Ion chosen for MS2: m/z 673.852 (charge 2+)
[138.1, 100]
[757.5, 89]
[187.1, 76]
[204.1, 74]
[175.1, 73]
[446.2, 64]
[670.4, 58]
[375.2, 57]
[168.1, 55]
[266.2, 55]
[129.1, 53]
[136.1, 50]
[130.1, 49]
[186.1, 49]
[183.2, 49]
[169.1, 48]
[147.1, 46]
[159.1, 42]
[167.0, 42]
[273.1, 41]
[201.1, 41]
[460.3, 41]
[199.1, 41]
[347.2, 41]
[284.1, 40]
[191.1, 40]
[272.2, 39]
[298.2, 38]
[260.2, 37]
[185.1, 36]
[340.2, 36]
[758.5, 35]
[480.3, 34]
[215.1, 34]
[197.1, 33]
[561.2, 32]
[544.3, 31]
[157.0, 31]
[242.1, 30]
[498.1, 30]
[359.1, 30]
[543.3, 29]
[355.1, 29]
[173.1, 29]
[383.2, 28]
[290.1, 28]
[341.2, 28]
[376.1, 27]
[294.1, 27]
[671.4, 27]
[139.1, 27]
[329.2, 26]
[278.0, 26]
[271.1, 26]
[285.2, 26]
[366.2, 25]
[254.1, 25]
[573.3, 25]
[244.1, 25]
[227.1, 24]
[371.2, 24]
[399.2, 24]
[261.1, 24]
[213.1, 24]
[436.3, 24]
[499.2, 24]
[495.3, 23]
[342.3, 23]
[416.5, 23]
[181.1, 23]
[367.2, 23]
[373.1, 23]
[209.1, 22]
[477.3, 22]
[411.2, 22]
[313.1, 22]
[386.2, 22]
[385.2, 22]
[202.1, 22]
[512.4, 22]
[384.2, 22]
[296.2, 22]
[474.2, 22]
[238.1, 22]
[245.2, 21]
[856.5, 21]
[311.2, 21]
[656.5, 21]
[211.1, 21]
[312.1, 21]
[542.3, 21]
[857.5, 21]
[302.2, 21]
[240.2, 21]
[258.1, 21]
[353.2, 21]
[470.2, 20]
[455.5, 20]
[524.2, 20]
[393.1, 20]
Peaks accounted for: 129.1 [y1-H2O] | 147.1 [y1] | 199.1 [a2] | 209.1 [b2-H2O] | 227.1 [b2] | 242.1 [y2-H2O] | 260.2 [y2] | 296.2 [b3-H3PO4] | 359.1 [y3] | 366.2 [a3] | 393.1 [b4-H3PO4] | 460.3 [y4] | 573.3 [y5] | 670.4 [y6] | 671.4 [y6 M+1] | 757.5 [y7] | 758.5 [y7 M+1] | 856.5 [y8]
Match: EPS[Phospho]PVSPITVLK 0.99
Modifications: phosphorylation on S3 | Molecular formula: C58H100N13O21P | Monoisotopic mass: 1345.6894 Da | Share of listed intensity explained: 20% | Bond coverage: 9 of 11 | From protein: Neuronal acetylcholine receptor subunit alpha-4 (Chrna4, O70174) | Location: 538-549 | Taxon: Mus musculus | Neutral mass: 1345.689 Da

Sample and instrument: Species: Mus musculus. Data were collected on Orbitrap Fusion Lumos. Fragment masses are of low resolution, good to about 0.5 m/z.